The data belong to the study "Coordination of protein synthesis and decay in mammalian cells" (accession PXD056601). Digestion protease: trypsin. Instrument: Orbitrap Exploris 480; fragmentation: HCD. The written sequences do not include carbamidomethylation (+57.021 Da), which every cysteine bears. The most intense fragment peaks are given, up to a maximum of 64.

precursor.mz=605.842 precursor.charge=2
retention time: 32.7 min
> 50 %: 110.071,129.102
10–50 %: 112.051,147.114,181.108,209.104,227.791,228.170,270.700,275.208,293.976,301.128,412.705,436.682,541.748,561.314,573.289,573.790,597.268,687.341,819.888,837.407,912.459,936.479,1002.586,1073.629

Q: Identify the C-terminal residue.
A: Lysine, i.e. K.

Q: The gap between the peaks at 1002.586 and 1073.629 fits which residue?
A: A residue mass of 71.037, that of alanine (A), matches the observed gap of 71.043.

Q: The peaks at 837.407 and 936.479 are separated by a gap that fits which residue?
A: That is a gap of 99.072, so it matches valine (V) (residue mass 99.068).

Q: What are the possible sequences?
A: HAEKIEEVKK
Assignment confidence: firm
Close rivals: n/a

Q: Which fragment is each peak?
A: [(110.07, "immonium H"), (129.10, "y(1)-H2O"), (209.10, "b(2)"), (181.11, "a(2)"), (275.21, "y(2)"), (1002.59, "y(8)"), (936.48, "b(8)"), (561.31, "b(5)-H2O"), (837.41, "b(7)"), (228.17, "int(VK)"), (1073.63, "y(9)"), (147.11, "y(1)")]

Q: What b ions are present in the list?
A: b2, b7 and b8.